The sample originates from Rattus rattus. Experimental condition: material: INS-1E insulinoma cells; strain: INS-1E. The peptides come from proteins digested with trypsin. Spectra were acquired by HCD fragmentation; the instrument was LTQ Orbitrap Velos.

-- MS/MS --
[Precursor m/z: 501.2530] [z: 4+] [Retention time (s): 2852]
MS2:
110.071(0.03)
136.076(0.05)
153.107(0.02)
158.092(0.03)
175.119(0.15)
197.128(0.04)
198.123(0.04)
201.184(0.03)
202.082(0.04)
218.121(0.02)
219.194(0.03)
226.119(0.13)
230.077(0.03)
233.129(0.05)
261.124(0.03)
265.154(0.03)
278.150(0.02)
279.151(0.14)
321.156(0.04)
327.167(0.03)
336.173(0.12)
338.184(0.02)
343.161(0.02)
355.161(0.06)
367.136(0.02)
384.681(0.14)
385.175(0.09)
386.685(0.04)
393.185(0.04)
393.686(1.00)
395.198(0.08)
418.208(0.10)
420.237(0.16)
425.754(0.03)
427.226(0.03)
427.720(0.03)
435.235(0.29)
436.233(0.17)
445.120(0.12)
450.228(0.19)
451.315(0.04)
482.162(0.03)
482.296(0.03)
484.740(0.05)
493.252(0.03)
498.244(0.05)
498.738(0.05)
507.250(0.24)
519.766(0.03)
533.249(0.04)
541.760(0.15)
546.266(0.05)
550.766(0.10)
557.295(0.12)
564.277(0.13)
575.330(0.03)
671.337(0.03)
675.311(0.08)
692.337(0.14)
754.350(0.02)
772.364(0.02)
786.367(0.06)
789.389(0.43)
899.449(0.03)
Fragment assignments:
  110.071 imm(H)
  136.076 imm(Y)
  158.092 y1-NH3
  175.119 y1
  198.123 internal-PQ-CO
  202.082 internal-NS
  218.121 y3^2
  226.119 internal-PQ
  230.077 internal-ND
  233.129 internal-PY-CO
  261.124 internal-PY
  279.151 b2^2
  321.156 y2-NH3
  327.167 b3-H2O^2
  336.173 b3^2
  338.184 y2
  343.161 internal-NDL
  355.161 internal-PQE
  367.136 internal-HND
  384.681 b4-H2O^2
  385.175 b4-NH3^2
  386.685 y6-NH3^2
  393.686 b4^2
  395.198 y6^2
  418.208 y3-NH3
  420.237 b1
  435.235 y3
  436.233 y3+i
  450.228 b5^2
  498.244 b6-H2O^2
  498.738 b6-NH3^2
  507.250 b6^2
  541.760 b7-H2O^2
  546.266 y4-H2O
  550.766 b7^2
  557.295 b2
  564.277 y4
  671.337 b3
  675.311 y5-NH3
  692.337 y5
  772.364 y6-NH3
  786.367 b4
  789.389 y6
  899.449 b5
Match: (itraq8)-N(deam)HNDLNSLPQEPYR
Assignment confidence: almost certain
Mods: an iTRAQ 8-plex tag on the N-terminus and deamidation on N1 | Molecular formula: C79[13C]7H132N25[15N]O29 | Precursor mass error: -1.5 ppm | Share of listed intensity explained: 87% | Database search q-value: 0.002 | Order taken from the database: none